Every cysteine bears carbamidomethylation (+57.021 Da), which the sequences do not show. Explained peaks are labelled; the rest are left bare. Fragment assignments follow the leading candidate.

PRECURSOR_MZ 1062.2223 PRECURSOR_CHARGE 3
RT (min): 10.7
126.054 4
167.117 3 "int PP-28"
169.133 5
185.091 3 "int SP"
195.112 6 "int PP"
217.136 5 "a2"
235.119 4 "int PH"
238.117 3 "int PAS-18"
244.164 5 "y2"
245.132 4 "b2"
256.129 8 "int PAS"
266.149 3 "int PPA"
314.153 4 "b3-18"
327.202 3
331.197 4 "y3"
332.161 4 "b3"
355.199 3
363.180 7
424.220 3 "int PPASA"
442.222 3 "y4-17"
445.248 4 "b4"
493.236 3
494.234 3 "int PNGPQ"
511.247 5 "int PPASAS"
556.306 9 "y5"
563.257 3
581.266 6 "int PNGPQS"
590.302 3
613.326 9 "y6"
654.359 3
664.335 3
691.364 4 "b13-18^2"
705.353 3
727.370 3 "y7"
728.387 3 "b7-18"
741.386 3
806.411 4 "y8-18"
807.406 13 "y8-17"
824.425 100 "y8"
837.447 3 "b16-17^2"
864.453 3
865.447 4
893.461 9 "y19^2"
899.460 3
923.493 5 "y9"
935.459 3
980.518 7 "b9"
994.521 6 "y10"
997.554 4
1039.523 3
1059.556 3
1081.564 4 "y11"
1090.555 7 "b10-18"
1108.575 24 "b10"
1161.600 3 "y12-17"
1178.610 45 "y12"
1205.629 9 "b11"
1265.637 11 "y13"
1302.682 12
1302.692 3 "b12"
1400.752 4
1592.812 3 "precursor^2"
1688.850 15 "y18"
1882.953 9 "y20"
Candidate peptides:
* LMSLLTSPHQPPPPPPASASPSAVPNGPQSPK, probability 0.99
Modifications: none
Formula: C142H226N38O43S
Calculated monoisotopic mass: 3183.6387 Da
Bonds covered: 20 of 31
Precursor neutral mass: 3183.645 Da

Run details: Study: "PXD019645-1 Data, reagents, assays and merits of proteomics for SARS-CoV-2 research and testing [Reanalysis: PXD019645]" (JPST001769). Digestion protease: trypsin. Tandem mass spectra were obtained on Orbitrap Fusion Lumos.